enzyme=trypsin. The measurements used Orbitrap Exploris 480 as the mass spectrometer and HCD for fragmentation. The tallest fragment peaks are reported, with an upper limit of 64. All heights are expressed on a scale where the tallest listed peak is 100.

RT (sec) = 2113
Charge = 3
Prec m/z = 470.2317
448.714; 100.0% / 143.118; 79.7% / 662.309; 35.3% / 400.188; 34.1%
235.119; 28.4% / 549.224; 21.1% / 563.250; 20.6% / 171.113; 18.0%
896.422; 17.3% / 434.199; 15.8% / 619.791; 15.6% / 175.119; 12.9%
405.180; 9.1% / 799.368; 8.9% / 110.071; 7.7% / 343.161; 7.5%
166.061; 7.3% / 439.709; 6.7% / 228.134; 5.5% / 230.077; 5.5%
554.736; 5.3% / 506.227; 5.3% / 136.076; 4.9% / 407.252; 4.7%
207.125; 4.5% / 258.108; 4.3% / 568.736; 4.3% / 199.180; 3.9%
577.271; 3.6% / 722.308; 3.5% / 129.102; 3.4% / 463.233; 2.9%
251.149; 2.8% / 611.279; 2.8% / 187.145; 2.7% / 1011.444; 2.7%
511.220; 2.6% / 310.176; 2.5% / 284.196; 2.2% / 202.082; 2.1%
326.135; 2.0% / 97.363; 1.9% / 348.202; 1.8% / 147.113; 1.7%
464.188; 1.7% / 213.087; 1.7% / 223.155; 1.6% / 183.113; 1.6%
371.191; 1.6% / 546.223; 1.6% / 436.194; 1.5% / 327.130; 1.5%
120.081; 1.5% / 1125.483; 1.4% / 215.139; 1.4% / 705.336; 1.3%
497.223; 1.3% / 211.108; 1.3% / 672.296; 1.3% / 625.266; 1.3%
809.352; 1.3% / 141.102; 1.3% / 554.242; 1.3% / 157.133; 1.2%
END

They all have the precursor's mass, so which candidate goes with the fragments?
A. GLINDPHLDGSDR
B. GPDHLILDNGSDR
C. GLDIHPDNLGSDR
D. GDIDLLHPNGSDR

A = GLINDPHLDGSDR.

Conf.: 0.99
Fragment assignments: immonium H 110.071, a2 143.118, b2 171.113, y1 175.119, int. ND-28 202.082, int. PH-28 207.125, int. DP 213.087, int. HL-28 223.155, int. IN 228.134, int. ND 230.077, int. PH 235.119, int. HL 251.149, b3 284.196, int. NDP 327.130, int. IND 343.161, int. PHL 348.202, y7^2+ 400.188, y4 434.199, y8-18^2+ 439.709, y8^2+ 448.714, int. DPHL 463.233, int. NDPH 464.188, y9-18^2+ 497.223, y9^2+ 506.227, y5 549.224, y10-18^2+ 554.242, y10-17^2+ 554.736, y10^2+ 563.250, y11-17^2+ 611.279, y11^2+ 619.791, y6 662.309, y7 799.368, y8 896.422, y9 1011.444, y10 1125.483